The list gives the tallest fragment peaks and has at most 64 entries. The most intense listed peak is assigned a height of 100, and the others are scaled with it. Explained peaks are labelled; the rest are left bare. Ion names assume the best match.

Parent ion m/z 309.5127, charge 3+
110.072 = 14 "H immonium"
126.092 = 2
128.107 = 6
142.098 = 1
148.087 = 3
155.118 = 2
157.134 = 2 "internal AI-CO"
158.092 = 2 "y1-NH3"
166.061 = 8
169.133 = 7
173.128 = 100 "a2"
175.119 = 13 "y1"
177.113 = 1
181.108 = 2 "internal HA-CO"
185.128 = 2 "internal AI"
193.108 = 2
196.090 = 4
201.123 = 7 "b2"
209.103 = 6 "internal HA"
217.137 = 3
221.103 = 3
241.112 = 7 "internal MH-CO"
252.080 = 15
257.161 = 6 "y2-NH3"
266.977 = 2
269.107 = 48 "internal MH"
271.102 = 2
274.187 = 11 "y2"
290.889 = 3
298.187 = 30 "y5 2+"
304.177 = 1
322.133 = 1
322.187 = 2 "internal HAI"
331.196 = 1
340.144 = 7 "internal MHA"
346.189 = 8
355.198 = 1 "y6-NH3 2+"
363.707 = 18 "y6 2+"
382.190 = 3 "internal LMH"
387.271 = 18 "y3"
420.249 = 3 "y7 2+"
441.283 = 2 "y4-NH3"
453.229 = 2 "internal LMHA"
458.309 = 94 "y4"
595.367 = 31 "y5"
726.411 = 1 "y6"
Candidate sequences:
- SLMHAIVR (confidence 0.99)
Elemental formula: C40H71N13O10S
Monoisotopic mass: 925.5168 Da
Source protein: NCK-interacting protein with SH3 domain (NCKIPSD, Q9NZQ3)
Organism: Homo sapiens

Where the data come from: Species: Homo sapiens. Ions fragmented via HCD.